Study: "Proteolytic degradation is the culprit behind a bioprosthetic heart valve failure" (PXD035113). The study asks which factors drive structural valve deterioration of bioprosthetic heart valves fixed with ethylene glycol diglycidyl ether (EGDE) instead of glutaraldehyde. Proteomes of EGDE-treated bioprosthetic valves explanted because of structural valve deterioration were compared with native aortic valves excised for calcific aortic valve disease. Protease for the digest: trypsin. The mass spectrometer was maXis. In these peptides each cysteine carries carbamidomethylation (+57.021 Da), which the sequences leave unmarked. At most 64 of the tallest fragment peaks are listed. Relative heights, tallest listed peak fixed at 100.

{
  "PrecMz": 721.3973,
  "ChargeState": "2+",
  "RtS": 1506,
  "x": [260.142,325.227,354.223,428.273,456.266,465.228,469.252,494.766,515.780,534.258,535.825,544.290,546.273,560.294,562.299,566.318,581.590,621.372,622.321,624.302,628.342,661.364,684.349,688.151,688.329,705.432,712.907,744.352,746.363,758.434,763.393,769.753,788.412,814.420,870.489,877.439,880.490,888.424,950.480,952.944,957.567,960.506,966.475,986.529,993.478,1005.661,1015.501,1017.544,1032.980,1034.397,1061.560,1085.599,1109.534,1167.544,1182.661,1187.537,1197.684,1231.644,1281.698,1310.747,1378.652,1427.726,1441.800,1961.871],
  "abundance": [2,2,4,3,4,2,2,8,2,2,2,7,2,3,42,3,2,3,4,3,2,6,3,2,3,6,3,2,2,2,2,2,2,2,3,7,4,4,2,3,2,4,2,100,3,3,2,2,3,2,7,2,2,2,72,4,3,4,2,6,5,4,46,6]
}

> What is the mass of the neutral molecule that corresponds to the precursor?
The m/z less the proton mass (1.00728), all multiplied by 2, is 1440.780 Da.

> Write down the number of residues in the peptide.
It has 13 residues.

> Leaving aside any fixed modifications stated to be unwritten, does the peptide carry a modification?
Negative.

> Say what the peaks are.
986.529 y9, 1182.661 y11, 562.299 y5, 661.364 y6, 1310.747 y12, 960.506 b9-NH3, 456.266 b4, 880.490 b8, 260.142 b2, 1085.599 y10, 1017.544 b10-NH3

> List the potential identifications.
MKPVPDLVPGNFK
Conf.: near certain, 99%
Other possibilities: n/a

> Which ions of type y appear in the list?
y5, y6, y9, y10, y11 and y12.